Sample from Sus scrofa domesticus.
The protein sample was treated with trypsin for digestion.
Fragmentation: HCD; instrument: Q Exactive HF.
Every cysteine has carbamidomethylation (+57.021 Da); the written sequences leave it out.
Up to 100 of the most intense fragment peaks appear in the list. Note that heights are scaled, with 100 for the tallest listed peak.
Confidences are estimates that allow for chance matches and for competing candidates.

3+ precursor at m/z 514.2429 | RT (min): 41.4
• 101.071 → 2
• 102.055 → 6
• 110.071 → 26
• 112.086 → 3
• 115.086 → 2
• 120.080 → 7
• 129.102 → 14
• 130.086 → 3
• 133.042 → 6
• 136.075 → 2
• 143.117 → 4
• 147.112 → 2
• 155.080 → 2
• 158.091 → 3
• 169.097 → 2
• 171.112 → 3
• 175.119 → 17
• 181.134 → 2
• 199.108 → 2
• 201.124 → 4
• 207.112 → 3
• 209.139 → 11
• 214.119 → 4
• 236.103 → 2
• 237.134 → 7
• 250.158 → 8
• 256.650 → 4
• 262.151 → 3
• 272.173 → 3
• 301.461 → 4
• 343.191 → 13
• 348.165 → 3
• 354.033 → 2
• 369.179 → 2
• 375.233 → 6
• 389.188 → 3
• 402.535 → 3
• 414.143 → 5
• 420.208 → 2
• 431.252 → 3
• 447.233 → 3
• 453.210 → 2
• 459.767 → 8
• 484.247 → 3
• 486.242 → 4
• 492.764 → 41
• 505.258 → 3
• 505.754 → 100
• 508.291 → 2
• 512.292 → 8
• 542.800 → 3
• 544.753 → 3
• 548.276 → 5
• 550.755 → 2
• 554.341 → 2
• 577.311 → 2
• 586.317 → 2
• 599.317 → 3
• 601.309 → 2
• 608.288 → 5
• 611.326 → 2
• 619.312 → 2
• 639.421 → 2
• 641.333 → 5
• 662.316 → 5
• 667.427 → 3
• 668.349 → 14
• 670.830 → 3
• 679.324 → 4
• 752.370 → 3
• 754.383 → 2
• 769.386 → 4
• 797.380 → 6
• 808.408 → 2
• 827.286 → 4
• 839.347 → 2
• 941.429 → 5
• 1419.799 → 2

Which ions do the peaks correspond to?
y1	175.119
y2	262.151
y3	375.233
y4	512.292
y4++	256.650
y5	641.333
y6	769.386
y8	941.429
y9++	544.753
b2	237.134
b4	453.210
y1-NH3	158.091
y6-NH3	752.370
b3-H2O	348.165
a2	209.139
imm(Q)	101.071
imm(E)	102.055
imm(H)	110.071
imm(R-NH3)	112.086
imm(F)	120.080

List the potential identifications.
HVESFGDQEHISR (99%)